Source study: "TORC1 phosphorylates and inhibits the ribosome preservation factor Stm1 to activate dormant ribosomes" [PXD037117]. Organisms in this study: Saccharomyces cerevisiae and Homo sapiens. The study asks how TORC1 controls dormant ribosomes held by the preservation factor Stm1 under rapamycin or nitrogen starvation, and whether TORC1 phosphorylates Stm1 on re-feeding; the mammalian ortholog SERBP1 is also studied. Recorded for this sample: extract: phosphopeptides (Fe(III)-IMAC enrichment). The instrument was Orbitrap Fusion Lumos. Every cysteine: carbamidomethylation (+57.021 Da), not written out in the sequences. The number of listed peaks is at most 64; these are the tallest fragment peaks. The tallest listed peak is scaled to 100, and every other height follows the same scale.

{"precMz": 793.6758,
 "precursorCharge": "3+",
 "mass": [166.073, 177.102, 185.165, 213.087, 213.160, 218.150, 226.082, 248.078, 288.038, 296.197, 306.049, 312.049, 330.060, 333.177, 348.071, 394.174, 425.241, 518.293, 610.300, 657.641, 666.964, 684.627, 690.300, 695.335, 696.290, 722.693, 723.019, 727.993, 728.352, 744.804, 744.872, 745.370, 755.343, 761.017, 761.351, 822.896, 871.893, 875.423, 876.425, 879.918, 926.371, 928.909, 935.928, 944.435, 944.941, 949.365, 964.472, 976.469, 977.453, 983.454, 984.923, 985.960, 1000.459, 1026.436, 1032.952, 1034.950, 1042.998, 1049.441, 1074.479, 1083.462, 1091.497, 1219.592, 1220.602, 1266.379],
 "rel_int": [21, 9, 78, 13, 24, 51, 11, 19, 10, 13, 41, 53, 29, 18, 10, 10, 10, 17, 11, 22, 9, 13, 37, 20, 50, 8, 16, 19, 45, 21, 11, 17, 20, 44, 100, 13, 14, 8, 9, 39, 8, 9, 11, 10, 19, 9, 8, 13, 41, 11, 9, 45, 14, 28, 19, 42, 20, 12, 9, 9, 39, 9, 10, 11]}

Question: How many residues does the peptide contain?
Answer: Its length is 20 residues.

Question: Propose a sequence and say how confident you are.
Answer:
1. VLT[Phospho]ENS[Phospho]NELKDTNNEGKDAK: 99%

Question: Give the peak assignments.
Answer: 185.165 = a2, 213.160 = b2, 218.150 = y2, 296.197 = b3-H3PO4, 333.177 = y3, 394.174 = b3, 425.241 = b4-H3PO4, 518.293 = y5, 610.300 = y11++, 761.017 = p-H3PO4+++, 761.351 = p-H3PO4+++ 13C, 822.896 = y15-H3PO4++, 875.423 = y8, 876.425 = y8 13C, 879.918 = y16-H3PO4++, 928.909 = y16++, 944.435 = y17-H3PO4++, 944.941 = y17-H3PO4++ 13C, 949.365 = b8-H3PO4, 976.469 = y9, 984.923 = y17-NH3++, 1034.950 = y18-H3PO4++, 1074.479 = y10-NH3, 1091.497 = y10, 1219.592 = y11, 1220.602 = y11 13C

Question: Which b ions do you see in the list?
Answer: b2 and b3.

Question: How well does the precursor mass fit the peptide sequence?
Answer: We calculate m/z 793.6753, so the error is +0.7 ppm.